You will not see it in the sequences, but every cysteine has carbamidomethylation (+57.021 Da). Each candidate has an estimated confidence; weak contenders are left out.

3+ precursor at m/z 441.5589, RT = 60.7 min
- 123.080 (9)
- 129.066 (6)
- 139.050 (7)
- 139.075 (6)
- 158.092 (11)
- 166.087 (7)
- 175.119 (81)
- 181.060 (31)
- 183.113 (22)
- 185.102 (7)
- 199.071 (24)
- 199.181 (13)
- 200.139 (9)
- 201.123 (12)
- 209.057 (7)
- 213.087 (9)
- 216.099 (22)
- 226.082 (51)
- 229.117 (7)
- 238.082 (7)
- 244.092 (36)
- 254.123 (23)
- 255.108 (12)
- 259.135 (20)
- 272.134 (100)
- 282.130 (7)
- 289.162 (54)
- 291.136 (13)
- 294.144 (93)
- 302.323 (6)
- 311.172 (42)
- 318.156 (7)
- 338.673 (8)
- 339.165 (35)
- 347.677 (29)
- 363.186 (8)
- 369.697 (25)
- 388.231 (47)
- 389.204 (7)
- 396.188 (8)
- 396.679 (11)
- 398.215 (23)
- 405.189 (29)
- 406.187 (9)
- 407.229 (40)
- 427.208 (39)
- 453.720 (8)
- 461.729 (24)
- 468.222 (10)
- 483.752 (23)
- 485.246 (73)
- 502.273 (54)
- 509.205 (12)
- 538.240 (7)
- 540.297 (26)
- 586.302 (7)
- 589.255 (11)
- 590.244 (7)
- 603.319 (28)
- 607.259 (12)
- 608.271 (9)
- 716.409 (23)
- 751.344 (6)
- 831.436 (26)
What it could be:
#1 ENIIDLTNVNR, carrying a sodium ion in place of a proton (+21.982 Da) at an undetermined site, 0.90
Observed mass: 1321.655 Da
Fragment ions: 158.092 y_1-NH3; 175.119 y_1; 216.099 a_2; 226.082 b_2-H2O; 244.092 b_2; 272.134 y_2-NH3; 289.162 y_2; 339.165 b_3-H2O; 388.231 y_3; 427.208 y_7++; 483.752 y_8++; 485.246 y_4-NH3; 502.273 y_4; 540.297 y_9++; 586.302 y_5-NH3; 589.255 b_5-H2O; 590.244 b_5-NH3; 603.319 y_5; 607.259 b_5; 716.409 y_6

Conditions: The material is from Mus musculus. The peptides come from proteins digested with trypsin. Instrument: Q Exactive (fragmentation by HCD).